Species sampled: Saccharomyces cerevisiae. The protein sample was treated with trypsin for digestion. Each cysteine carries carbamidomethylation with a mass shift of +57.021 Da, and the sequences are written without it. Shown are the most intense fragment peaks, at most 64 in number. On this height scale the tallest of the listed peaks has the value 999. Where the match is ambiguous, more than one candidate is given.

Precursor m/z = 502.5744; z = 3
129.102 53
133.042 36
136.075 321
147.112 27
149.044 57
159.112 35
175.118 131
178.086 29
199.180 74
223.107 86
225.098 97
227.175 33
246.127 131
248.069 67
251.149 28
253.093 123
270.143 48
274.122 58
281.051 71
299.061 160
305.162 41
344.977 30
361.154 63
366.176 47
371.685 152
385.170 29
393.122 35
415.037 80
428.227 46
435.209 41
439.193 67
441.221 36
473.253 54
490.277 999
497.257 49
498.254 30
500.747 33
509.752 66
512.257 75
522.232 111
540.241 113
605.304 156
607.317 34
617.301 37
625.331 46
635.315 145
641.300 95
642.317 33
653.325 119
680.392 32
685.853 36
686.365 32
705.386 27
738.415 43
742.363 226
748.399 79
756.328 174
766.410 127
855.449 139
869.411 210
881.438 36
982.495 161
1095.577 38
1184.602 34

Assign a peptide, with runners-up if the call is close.
YSCIILDEAHER, near certain, 99%

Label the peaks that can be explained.
mz,ion
136.075,immonium Y
869.411,y7
756.328,y6
982.495,y8
175.118,y1
641.300,y5
223.107,a2
512.257,y4
361.154,int. SCI
435.209,y7 2+
1095.577,y9
441.221,y3
133.042,immonium C(cam)
393.122,b3-H2O

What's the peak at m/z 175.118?
Assignment for m/z 175.118: y1, i.e. the last residue (R), charge 1+.

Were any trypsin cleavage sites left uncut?
The peptide contains none.